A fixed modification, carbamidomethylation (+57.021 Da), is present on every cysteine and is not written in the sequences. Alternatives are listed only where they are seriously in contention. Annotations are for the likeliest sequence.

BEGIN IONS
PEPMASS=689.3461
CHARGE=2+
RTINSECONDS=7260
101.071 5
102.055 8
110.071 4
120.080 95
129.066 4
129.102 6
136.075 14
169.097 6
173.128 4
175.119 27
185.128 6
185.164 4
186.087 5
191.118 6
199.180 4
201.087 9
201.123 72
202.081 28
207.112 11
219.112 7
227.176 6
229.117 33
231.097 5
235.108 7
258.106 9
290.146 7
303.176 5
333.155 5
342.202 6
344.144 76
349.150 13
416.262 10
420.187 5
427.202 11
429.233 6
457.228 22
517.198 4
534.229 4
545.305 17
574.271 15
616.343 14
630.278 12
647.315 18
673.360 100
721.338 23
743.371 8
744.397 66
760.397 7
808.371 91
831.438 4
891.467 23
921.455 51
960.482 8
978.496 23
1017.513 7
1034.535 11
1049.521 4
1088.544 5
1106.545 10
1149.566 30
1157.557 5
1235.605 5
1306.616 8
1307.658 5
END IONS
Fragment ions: 175.119 -> y1; 290.146 -> y2; 427.202 -> y3; 574.271 -> y4; 721.338 -> y5; 808.371 -> y6; 921.455 -> y7; 1034.535 -> y8; 1149.566 -> y9; 229.117 -> b2; 344.144 -> b3; 457.228 -> b4; 1088.544 -> b9; 1017.513 -> y8-NH3; 201.123 -> a2; 429.233 -> a4; 199.180 -> int LL-CO; 207.112 -> int SF-CO; 227.176 -> int LL; 235.108 -> int SF; 342.202 -> int IDL; 110.071 -> H immonium; 120.080 -> F immonium
Match: DIDLLSFFHDR
P(correct): 99%
Modifications: none
Chemical formula: C63H92N16O19
Precursor mass error: +3.8 ppm
Neutral mass: 1376.678 Da
Order not shown by the fragments: D1-I2

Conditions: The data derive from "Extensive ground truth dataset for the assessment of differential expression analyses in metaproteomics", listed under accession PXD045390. The digest was prepared with trypsin. Recorded with HCD fragmentation (instrument: Orbitrap Exploris 480).